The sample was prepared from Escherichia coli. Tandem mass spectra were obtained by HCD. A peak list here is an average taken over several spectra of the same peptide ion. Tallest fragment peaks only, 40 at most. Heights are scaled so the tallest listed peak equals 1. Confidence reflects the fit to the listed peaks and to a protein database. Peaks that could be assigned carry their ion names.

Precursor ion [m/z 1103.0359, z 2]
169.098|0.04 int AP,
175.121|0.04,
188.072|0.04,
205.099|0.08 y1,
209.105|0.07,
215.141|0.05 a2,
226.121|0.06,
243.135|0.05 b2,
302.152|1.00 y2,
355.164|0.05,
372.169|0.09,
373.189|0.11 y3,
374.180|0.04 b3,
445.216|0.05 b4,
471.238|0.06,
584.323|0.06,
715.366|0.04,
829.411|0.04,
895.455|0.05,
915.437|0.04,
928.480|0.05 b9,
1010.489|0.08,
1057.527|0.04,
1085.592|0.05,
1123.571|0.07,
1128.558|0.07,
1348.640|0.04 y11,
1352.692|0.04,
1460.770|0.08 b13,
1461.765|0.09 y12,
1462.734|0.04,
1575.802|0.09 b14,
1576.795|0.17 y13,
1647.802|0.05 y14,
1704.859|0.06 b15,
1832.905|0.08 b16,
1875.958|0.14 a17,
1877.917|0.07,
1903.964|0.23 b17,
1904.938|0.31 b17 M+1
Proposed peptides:
- EIMALADLANRYVDEQAPW (0.99)
Chemical formula: C98H149N25O31S; Calculated monoisotopic mass: 2204.0572 Da; Intensity explained: 71%; From protein: Methionine--tRNA ligase (metG, P00959)